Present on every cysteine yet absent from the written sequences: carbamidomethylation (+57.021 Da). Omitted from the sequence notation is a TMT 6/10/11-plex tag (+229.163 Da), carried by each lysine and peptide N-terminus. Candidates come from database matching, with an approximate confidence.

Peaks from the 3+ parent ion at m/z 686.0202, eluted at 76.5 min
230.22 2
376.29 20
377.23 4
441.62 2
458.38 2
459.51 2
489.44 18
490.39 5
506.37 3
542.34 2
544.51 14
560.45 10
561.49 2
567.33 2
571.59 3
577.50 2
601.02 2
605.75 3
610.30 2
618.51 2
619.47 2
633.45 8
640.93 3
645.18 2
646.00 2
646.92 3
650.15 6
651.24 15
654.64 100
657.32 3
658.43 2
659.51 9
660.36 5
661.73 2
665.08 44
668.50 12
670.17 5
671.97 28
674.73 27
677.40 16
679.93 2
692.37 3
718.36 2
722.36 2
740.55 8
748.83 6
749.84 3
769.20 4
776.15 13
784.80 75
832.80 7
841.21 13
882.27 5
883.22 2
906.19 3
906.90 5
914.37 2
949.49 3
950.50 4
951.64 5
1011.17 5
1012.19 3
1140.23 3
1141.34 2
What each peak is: 654.64 -> b3; 784.80 -> b11++; 674.73 -> y4; 376.29 -> y1; 489.44 -> y2; 841.21 -> b12++; 560.45 -> y3; 490.39 -> y2 isotope; 377.23 -> y1 isotope; 506.37 -> b6++; 561.49 -> y3 isotope
What it could be:
1. CYTDLEENQNALK: 0.99
Intensity explained: 48%
Bonds covered: 6 of 12
Taxon: Homo sapiens
Measured neutral mass: 2055.039 Da
Order not shown by the fragments: C1-T3, D4-E6, E7-Q9

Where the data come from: The sample was sourced from Homo sapiens. Sample conditions: run type: fraction series; material: hiPSC-derived pancreatic endocrine cells and adult pancreatic islets (mixed in TMT pool); extract: basic pH reversed-phase peptide fraction. Protease for the digest: trypsin. Instrument: Orbitrap Fusion; fragmentation: CID. Fragment masses are of low resolution, good to about 0.5 m/z.